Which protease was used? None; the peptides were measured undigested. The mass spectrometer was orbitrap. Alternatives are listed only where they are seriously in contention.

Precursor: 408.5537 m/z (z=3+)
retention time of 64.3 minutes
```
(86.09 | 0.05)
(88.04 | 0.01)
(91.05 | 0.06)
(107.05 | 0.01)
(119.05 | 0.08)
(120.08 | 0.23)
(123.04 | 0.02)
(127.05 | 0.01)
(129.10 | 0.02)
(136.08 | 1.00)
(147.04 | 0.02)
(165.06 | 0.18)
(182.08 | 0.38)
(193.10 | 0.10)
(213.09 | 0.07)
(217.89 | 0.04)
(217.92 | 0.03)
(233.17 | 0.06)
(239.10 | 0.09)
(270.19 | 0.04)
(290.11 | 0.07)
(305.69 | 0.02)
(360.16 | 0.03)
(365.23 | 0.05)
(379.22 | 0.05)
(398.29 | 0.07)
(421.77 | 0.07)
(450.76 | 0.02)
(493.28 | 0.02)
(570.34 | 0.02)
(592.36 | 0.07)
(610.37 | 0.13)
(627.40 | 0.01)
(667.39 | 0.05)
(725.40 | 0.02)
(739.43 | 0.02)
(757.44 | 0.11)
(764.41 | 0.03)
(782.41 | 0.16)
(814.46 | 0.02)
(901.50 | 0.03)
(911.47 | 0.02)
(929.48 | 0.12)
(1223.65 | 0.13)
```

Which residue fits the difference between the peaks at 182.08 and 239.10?
With a residue mass of 57.02, glycine (G) matches the gap of 57.02.

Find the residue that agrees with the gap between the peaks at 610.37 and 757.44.
The spacing comes out at 147.07. That corresponds to phenylalanine (F), residue mass 147.07.

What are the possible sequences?
RLKPDFIDGY
Confidence: 0.99

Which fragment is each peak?
182.08  y1 +Y
239.10  y2 +G
270.19  b2 +RL
398.29  b3 +K
610.37  b5 +PD
305.69  b5 2+
757.44  b6 +F
379.22  b6 2+
493.28  b8 2+ +ID
592.36  b5-H2O
739.43  b6-H2O
1223.65  prec
213.09  internal PD
360.16  internal PDF
88.04  imm. D
120.08  imm. F
136.08  imm. Y

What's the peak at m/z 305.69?
That peak, m/z 305.69, is b5 2+: the first 5 residues (RLKPD), charge 2+.